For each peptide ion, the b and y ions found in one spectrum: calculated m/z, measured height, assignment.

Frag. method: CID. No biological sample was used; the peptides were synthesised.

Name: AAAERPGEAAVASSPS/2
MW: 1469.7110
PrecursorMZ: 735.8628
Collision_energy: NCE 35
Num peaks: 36
214.119 1 b3+
290.135 12 y3+
343.161 1 b4+
377.167 5 y4+
391.693 1 b8++
427.212 1 b9++
448.204 17 y5+
462.730 3 b10++
499.262 15 b5+
512.265 17 b11++
547.272 10 y6+
547.783 28 b12++
564.786 1 y12++
591.299 10 b13++
596.315 2 b6+
618.309 4 y7+
629.307 3 y13++
634.815 25 b14++
653.337 1 b7+
664.826 9 y14++
683.341 8 b15++
689.346 3 y8+
700.344 1 y15++
782.379 8 b8+
818.389 1 y9+
853.416 6 b9+
875.411 1 y10+
924.453 21 b10+
972.463 14 y11+
1023.522 65 b11+
1094.559 37 b12+
1128.564 4 y12+
1181.591 33 b13+
1257.607 1 y13+
1268.623 100 b14+
1328.644 1 y14+

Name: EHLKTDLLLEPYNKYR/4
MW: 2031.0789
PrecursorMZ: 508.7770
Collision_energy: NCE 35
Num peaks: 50
156.097 1 y3+++
170.101 1 b4+++
175.119 1 y1+
194.112 1 y4+++
203.783 1 b5+++
242.126 1 b6+++
267.109 4 b2+
290.664 2 y4++
305.171 1 b5++
317.515 1 b8+++
323.831 1 y7+++
338.182 4 y2+
355.210 1 b9+++
372.195 1 y5++
380.193 2 b3+
398.224 1 b10+++
399.221 14 y9+++
419.227 4 b7++
420.722 98 y6++
430.575 2 b11+++
436.915 6 y10+++
475.258 1 y11+++
484.929 1 b12+++
485.243 24 y7++
508.940 1 y12+++
532.311 5 b9++
541.785 100 y8++
565.642 1 b14+++
580.320 12 y4+
589.333 28 y14+++
596.832 9 b10++
598.327 49 y9++
609.336 1 b5+
635.019 1 y15+++
645.359 2 b11++
654.869 52 y10++
712.383 6 y11++
724.362 1 b6+
726.890 1 b12++
743.383 2 y5+
762.906 12 y12++
826.954 1 y13++
837.446 2 b7+
840.436 12 y6+
929.491 1 b15++
950.531 1 b8+
969.479 1 y7+
1063.615 1 b9+
1082.563 1 y8+
1192.657 1 b10+

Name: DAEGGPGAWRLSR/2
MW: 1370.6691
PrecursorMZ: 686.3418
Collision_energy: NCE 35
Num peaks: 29
262.151 1 y2+
316.114 1 b3+
373.135 1 b4+
375.235 1 y3+
394.730 1 y6++
423.241 1 y7++
430.157 2 b5+
471.767 2 y8++
499.228 1 b10++
500.278 3 y9++
527.210 1 b6+
528.789 41 y10++
531.336 1 y4+
555.770 1 b11++
593.310 3 y11++
599.286 1 b12++
628.828 100 y12++
655.268 2 b8+
717.415 1 y5+
788.453 1 y6+
841.348 1 b9+
845.474 1 y7+
942.527 1 y8+
997.449 1 b10+
999.548 1 y9+
1056.570 1 y10+
1110.533 1 b11+
1185.612 1 y11+
1197.565 4 b12+

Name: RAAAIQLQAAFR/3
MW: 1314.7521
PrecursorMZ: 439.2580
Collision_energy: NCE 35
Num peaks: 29
175.119 4 y1+
197.116 1 y3++
228.146 2 b2+
232.634 1 y4++
242.156 16 b5++
296.664 12 y5++
299.183 1 b3+
306.185 49 b6++
322.187 18 y2+
353.206 34 y6++
362.727 100 b7++
370.220 18 b4+
393.224 45 y3+
417.235 12 y7++
426.756 73 b8++
462.275 90 b9++
464.262 68 y4+
473.777 3 y8++
483.304 26 b5+
497.793 30 b10++
509.296 1 y9++
571.327 11 b11++
592.320 59 y5+
611.362 52 b6+
705.404 35 y6+
724.446 8 b7+
833.463 2 y7+
852.505 1 b8+
994.579 1 b10+

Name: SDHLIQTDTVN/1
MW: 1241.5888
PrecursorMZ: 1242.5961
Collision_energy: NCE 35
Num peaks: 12
453.209 9 b4+
566.293 22 b5+
677.310 4 y6+
694.352 21 b6+
790.394 5 y7+
795.400 13 b7+
903.478 1 y8+
910.427 30 b8+
1011.474 19 b9+
1040.537 11 y9+
1110.543 100 b10+
1155.564 2 y10+

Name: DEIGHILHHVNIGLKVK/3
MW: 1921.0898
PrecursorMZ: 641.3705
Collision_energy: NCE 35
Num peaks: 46
244.184 1 y4++
245.077 23 b2+
246.181 8 y2+
329.237 1 y6++
333.166 1 b6++
358.161 3 b3+
374.276 4 y3+
386.258 2 y7++
389.708 1 b7++
415.182 4 b4+
435.792 4 y8++
458.238 3 b8++
487.360 3 y4+
504.322 35 y9++
526.767 48 b9++
544.382 16 y5+
552.241 19 b5+
572.851 25 y10++
576.301 30 b10++
629.393 58 y11++
633.323 22 b11++
657.466 10 y6+
665.325 18 b6+
685.935 32 y12++
689.865 20 b12++
718.376 19 b13++
754.465 36 y13++
771.509 50 y7+
774.918 27 b14++
778.409 14 b7+
782.975 100 y14++
838.965 62 b15++
839.517 62 y15++
870.577 28 y8+
888.499 67 b16++
915.468 36 b8+
1007.636 7 y9+
1052.527 7 b9+
1144.695 3 y10+
1151.596 3 b10+
1257.779 1 y11+
1265.639 1 b11+
1370.863 1 y12+
1378.723 1 b12+
1435.744 1 b13+
1548.828 1 b14+

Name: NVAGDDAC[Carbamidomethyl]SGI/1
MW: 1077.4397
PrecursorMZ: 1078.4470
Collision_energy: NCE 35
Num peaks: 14
342.177 1 b4+
436.186 11 y4+
457.204 3 b5+
507.223 4 y5+
572.231 11 b6+
622.250 7 y6+
643.268 17 b7+
737.277 4 y7+
794.299 32 y8+
803.299 31 b8+
865.336 100 y9+
890.331 21 b9+
947.352 23 b10+
964.404 9 y10+

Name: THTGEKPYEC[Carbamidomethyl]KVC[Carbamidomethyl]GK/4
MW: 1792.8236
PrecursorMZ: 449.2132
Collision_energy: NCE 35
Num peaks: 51
147.113 1 y1+
199.095 1 b4++
204.134 3 y2+
232.120 3 y4++
239.114 29 b2+
251.124 1 y6+++
251.129 1 b7+++
263.616 1 b5++
294.139 1 y7+++
296.168 1 y5++
305.484 1 b8+++
327.664 1 b6++
340.162 5 b3+
348.493 1 y8+++
348.498 1 b9+++
364.165 9 y3+
376.183 57 y6++
376.190 57 b7++
380.844 58 y9+++
397.183 1 b4+
423.542 3 y10+++
440.704 34 y7++
444.540 1 b11+++
457.722 1 b8++
463.233 15 y4+
466.557 2 y11+++
477.563 3 b12+++
485.564 22 y12+++
519.246 100 y13+++
522.236 23 y8++
522.243 23 b9++
526.226 11 b5+
530.906 2 b13+++
564.933 10 y14+++
570.762 77 y9++
591.328 2 y5+
602.259 4 b10++
634.810 4 y10++
654.321 5 b6+
666.306 1 b11++
699.331 2 y11++
715.840 1 b12++
727.842 2 y12++
751.359 3 y6+
751.373 3 b7+
880.402 1 y7+
914.437 1 b8+
1043.465 1 y8+
1043.479 1 b9+
1140.518 1 y9+
1203.510 1 b10+

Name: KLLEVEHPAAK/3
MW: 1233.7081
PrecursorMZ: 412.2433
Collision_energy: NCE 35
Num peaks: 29
109.579 1 y2++
147.113 6 y1+
178.139 1 b3++
193.624 12 y4++
218.150 5 y2+
242.186 3 b2+
262.153 18 y5++
289.187 5 y3+
292.194 1 b5++
326.674 3 y6++
355.270 2 b3+
376.208 31 y7++
386.240 83 y4+
425.245 30 b7++
440.730 16 y8++
473.771 2 b8++
484.313 7 b4+
497.272 83 y9++
509.290 17 b9++
523.299 19 y5+
544.809 26 b10++
553.814 100 y10++
583.381 7 b5+
652.341 15 y6+
712.424 11 b6+
751.410 20 y7+
849.483 6 b7+
880.452 14 y8+
993.536 1 y9+

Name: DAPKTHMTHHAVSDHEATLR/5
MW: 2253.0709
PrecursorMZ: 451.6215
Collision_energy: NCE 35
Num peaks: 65
175.119 5 y1+
187.071 13 b2+
195.129 1 y3++
217.447 1 b6+++
230.648 1 y4++
281.144 1 y7+++
284.124 2 b3+
288.203 3 y2+
294.809 1 b8+++
295.169 2 y5++
310.154 1 y8+++
325.666 4 b6++
340.496 1 b9+++
343.177 1 y9+++
363.698 13 y6++
366.856 1 y10+++
386.182 18 b10+++
389.251 14 y3+
391.187 1 b7++
412.219 1 b4+
412.542 58 y11+++
421.212 4 y7++
441.711 2 b8++
442.884 12 b12+++
458.229 4 y12+++
460.288 23 y4+
464.728 10 y8++
471.895 2 b13+++
491.911 9 y13+++
510.237 27 b14+++
510.240 27 b9++
513.267 100 b5+
514.262 50 y9++
535.591 37 y14+++
549.781 33 y10++
555.923 23 b15+++
578.769 10 b10++
581.278 5 y15+++
589.330 12 y5+
598.937 1 b16+++
614.288 2 b11++
614.960 21 y16+++
618.310 5 y11++
622.616 1 b17+++
650.326 3 b6+
656.299 1 b18+++
657.659 3 y17+++
663.822 1 b12++
686.839 1 y12++
690.010 1 y18+++
707.338 1 b13++
713.689 1 y19+++
726.389 1 y6+
737.363 1 y13++
764.852 9 b14++
781.366 1 b7+
802.884 1 y14++
833.381 2 b15++
841.416 1 y7+
882.414 1 b8+
921.937 1 y16++
928.448 1 y8+
1019.473 1 b9+
1027.517 1 y9+
1098.554 1 y10+

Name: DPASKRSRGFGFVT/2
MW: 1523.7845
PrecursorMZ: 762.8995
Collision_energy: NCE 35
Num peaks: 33
213.087 1 b2+
219.134 1 y2+
284.124 1 b3+
366.202 1 y3+
371.156 1 b4+
392.211 1 y7++
423.224 1 y4+
449.746 1 b8++
478.257 1 b9++
499.251 1 b5+
513.778 1 y9++
551.791 1 b10++
570.292 1 y5+
580.302 1 b11++
621.341 3 y11++
627.314 1 y6+
653.836 1 b12++
655.352 4 b6+
656.860 4 y12++
705.386 100 y13++
742.384 1 b7+
783.415 2 y7+
870.447 3 y8+
898.485 1 b8+
955.507 1 b9+
1026.548 1 y9+
1102.575 1 b10+
1154.643 1 y10+
1159.597 1 b11+
1241.675 1 y11+
1306.665 1 b12+
1312.712 1 y12+
1405.734 1 b13+

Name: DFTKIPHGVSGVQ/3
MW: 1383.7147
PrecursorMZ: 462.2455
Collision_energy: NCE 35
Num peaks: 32
147.076 9 y1+
246.145 1 y2+
263.103 1 b2+
303.166 1 y3+
303.168 1 b5++
342.177 1 y7++
351.695 1 b6++
364.150 2 b3+
390.198 2 y4+
390.704 2 y8++
420.224 2 b7++
448.735 5 b8++
489.267 4 y5+
492.245 1 b4+
498.269 1 b9++
511.293 1 y10++
541.785 1 b10++
546.288 1 y6+
561.817 3 y11++
570.296 12 b11++
619.830 100 b12++
635.351 1 y12++
683.347 1 y7+
702.382 1 b6+
780.400 1 y8+
839.441 1 b7+
893.484 1 y9+
896.462 1 b8+
995.531 1 b9+
1082.563 1 b10+
1122.627 1 y11+
1139.584 1 b11+